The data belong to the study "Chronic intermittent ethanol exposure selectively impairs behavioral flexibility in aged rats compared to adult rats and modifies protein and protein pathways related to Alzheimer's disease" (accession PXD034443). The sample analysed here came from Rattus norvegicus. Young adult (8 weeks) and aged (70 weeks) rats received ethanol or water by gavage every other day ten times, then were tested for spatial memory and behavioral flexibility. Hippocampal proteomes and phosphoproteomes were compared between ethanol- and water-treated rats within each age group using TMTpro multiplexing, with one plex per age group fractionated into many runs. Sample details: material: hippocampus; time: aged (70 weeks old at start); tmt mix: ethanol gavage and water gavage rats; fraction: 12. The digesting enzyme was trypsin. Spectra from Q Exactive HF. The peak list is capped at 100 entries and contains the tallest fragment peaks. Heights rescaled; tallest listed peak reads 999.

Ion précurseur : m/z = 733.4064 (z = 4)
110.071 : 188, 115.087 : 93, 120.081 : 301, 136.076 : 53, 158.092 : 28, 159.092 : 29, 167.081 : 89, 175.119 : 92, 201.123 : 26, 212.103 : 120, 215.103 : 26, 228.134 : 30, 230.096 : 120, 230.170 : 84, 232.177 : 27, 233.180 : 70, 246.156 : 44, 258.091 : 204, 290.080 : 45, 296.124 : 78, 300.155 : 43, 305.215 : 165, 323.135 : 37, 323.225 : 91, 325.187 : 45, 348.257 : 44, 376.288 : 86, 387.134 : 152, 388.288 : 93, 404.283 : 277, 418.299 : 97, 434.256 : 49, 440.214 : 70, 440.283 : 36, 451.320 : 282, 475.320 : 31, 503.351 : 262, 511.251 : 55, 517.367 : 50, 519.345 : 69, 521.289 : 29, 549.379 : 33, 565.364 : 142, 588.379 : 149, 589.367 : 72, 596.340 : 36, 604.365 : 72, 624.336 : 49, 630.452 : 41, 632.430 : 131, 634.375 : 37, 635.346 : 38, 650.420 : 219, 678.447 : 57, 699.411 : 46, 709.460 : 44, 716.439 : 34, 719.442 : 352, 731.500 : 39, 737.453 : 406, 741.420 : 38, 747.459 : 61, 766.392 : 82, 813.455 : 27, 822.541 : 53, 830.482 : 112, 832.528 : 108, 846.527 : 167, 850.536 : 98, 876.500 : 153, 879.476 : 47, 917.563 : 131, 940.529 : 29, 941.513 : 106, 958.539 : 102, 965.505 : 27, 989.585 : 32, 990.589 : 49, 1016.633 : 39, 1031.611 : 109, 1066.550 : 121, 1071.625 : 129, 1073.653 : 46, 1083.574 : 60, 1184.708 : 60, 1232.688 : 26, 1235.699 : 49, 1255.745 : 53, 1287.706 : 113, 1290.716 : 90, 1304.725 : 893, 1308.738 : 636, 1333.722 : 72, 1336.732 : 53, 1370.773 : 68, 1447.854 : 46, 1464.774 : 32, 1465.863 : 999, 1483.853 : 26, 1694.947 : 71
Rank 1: (+304.21)-VVFSIPC(+57.02)EPNLDALIQNQHK(+304.21) (prob. 99%)
Modifications: a TMTpro tag on the N-terminus, carbamidomethylation on C7 and a TMTpro tag on K20 | Molecular formula: C119[13C]14H214N30[15N]4O37S | Theoretical neutral mass: 2929.5981 Da | Precursor error: -0.5 ppm | Matched intensity: 44% | Bond coverage: 17 of 19 | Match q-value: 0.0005 | Source protein: 5'-3' exoribonuclease 1 (Xrn1, D4ABN8) | Protein positions: 887-906 | Taxon: Rattus norvegicus | Observed mass: 2929.596 Da
Fragment annotation:
| m/z | ion |
|---|---|
| 110.071 | Imm-H |
| 120.081 | Imm-F |
| 201.123 | internal-SI |
| 212.103 | internal-PN |
| 228.134 | internal-NL |
| 230.096 | internal-PC(+57.02)-CO |
| 258.091 | internal-PC(+57.02) |
| 290.080 | internal-C(+57.02)E |
| 300.155 | internal-LDA |
| 305.215 | tag ion |
| 325.187 | internal-PNL |
| 376.288 | a1 |
| 387.134 | internal-PC(+57.02)E |
| 404.283 | b1 |
| 440.214 | internal-PNLD |
| 451.320 | y1 |
| 503.351 | b2 |
| 511.251 | internal-PNLDA |
| 588.379 | y2 |
| 624.336 | internal-PNLDAL |
| 650.420 | b3 |
| 699.411 | y3-NH3 |
| 709.460 | a4 |
| 716.439 | y3 |
| 719.442 | b4-H2O |
| 737.453 | b4 |
| 813.455 | y4-NH3 |
| 822.541 | a5 |
| 830.482 | y4 |
| 832.528 | b5-H2O |
| 850.536 | b5 |
| 941.513 | y5-NH3 |
| 958.539 | y5 |
| 1071.625 | y6 |
| 1184.708 | y7 |
| 1255.745 | y8 |
| 1333.722 | b9 |
| 1370.773 | y9 |
| 1483.853 | y10 |
| 1694.947 | y12 |
Likely also present: (+304.21)-LTIVDAVGFGDQINK(+304.21) (3+), giving b2 519.345, y2 565.364, b3 632.430, y3 678.447, b4 731.500, b5 846.527, b6 917.563, b7 1016.633, b8 1073.653